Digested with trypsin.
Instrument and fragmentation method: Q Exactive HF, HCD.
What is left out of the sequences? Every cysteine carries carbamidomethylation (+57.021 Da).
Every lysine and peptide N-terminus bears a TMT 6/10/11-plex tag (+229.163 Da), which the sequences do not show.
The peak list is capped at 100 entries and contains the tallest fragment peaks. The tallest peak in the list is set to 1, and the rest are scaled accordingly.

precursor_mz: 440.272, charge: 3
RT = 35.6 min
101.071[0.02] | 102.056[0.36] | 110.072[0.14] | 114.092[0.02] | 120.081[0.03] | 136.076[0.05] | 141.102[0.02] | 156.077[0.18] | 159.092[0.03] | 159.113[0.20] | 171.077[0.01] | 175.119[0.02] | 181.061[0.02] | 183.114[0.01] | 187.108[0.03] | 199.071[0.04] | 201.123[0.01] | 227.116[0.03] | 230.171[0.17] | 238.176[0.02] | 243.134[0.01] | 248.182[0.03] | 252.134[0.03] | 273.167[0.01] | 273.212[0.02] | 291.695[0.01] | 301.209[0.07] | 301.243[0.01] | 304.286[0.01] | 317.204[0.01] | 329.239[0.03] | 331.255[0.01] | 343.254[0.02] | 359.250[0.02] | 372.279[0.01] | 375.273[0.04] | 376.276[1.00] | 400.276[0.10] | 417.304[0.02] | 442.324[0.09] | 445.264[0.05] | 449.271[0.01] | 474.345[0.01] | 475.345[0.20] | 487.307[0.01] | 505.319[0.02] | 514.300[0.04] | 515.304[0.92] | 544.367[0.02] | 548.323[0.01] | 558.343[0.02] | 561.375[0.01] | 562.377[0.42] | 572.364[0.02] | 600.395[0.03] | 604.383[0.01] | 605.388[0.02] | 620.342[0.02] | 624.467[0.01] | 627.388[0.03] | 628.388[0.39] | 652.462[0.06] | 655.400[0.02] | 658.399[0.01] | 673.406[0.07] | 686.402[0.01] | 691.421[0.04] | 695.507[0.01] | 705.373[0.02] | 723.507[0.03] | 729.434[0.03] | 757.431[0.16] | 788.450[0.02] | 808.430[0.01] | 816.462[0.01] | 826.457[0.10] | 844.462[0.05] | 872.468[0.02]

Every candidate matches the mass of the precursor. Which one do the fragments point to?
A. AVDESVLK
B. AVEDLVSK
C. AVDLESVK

C. b and y ions that find a matching peak: 4 for A, 5 for B and 11 for C.

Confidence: very strong
Interpreted peaks: y1 376.276, y2 475.345, y2++ 238.176, y3 562.377, y4 691.421, b1 301.209, b2 400.276, b3 515.304, b4 628.388, b5 757.431, b6 844.462, y1-NH3 359.250, y3-H2O 544.367, y4-H2O 673.406, b6-H2O 826.457, a1 273.212, a2 372.279, a3 487.307, a4 600.395, a5 729.434, a6 816.462, internal SV-CO 159.113, internal SV 187.108, internal LE 243.134, imm(E) 102.056, whole tag 230.171